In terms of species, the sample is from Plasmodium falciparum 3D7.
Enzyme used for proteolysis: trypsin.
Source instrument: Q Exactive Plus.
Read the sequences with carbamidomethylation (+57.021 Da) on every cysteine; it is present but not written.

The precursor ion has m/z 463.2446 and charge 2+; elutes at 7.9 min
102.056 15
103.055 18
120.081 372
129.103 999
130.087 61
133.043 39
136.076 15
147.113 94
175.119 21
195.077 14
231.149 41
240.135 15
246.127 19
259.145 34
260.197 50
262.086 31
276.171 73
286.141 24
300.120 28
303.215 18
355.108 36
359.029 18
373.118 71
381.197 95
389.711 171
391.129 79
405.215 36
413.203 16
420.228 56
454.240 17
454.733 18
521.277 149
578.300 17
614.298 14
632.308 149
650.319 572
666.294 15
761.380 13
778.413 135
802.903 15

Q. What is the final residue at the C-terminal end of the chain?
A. K (lysine).

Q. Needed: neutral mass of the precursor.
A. With 1.00728 as the proton mass, (m/z − 1.00728) × 2 = 924.475 Da.

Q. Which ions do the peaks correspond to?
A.
147.113 y1
260.197 y2
420.228 y3
521.277 y4
650.319 y5
778.413 y6
389.711 y6^2
276.171 b2
405.215 b3
666.294 b5
129.103 y1-H2O
130.087 y1-NH3
632.308 y5-H2O
381.197 y6-NH3^2
259.145 b2-NH3
454.240 parent-H2O^2
454.733 parent-NH3^2
262.086 internal TC
373.118 internal ETC-H2O
391.129 internal ETC
102.056 immonium E
120.081 immonium F
133.043 immonium C(cam)

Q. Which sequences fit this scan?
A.
1. FKETCIK (0.99)